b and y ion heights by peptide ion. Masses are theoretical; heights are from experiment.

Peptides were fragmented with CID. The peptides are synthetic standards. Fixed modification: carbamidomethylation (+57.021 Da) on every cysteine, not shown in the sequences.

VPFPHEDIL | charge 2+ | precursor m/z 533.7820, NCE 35
197.128	3	b2
245.186	6	y2
313.661	3	y5(2+)
344.197	7	b3
354.179	2	b6(2+)
360.213	3	y3
362.187	2	y6(2+)
411.693	35	b7(2+)
435.721	11	y7(2+)
468.235	100	b8(2+)
484.248	87	y8(2+)
489.255	47	y4
578.309	3	b5
626.314	4	y5
707.351	6	b6
723.367	5	y6
822.378	17	b7
870.436	11	y7
935.462	25	b8
967.488	4	y8

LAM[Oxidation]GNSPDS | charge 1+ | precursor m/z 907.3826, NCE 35
318.130	5	y3
332.164	1	b3
405.162	2	y4
503.228	10	b5
519.205	2	y5
576.226	8	y6
590.260	55	b6
687.313	3	b7
723.261	74	y7
794.299	2	y8
802.340	100	b8

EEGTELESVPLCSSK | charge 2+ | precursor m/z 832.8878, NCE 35
321.177	1	y3
481.208	3	y4
546.204	2	b5
594.292	1	y5
659.288	4	b6
691.344	100	y6
703.845	2	y13(2+)
788.331	6	b7
790.413	12	y7
875.363	3	b8
877.445	26	y8
974.431	18	b9
1006.487	21	y9
1119.571	14	y10
1248.614	4	y11
1406.683	2	y13

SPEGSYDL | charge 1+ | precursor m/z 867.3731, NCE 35
314.135	8	b3
371.156	8	b4
410.192	5	y3
458.188	22	b5
497.224	2	y4
554.246	6	y5
621.251	33	b6
683.288	11	y6
736.278	100	b7
780.341	15	y7

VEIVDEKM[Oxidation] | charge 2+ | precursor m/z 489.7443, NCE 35
166.053	37	y1
229.118	68	b2
294.148	6	y2
342.202	28	b3
375.689	11	y6(2+)
407.221	17	b7(2+)
423.191	15	y3
440.210	3	y7(2+)
441.271	15	b4
538.218	42	y4
556.298	7	b5
637.286	55	y5
685.340	6	b6
750.370	100	y6
813.435	44	b7
879.413	3	y7

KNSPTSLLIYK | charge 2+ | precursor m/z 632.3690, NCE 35
243.145	6	b2
310.176	26	y2
330.177	5	b3
421.243	1	b8(2+)
423.260	10	y3
427.230	1	b4
467.784	9	y8(2+)
477.785	2	b9(2+)
511.300	2	y9(2+)
528.278	1	b5
536.344	9	y4
559.316	9	b10(2+)
615.310	13	b6
649.428	3	y5
728.394	5	b7
736.460	5	y6
837.508	4	y7
841.478	15	b8
934.561	55	y8
954.562	46	b9
1021.593	54	y9
1117.625	18	b10
1135.636	100	y10

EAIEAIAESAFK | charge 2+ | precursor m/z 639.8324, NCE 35
201.087	4	b2
294.181	8	y2
314.171	11	b3
365.218	7	y3
443.214	4	b4
452.250	25	y4
483.251	2	y9(2+)
514.251	14	b5
539.793	8	y10(2+)
581.293	34	y5
627.335	17	b6
652.330	100	y6
698.372	10	b7
765.414	46	y7
827.415	9	b8
836.451	38	y8
914.447	4	b9
965.494	30	y9
985.484	2	b10
1078.578	7	y10
1132.552	6	b11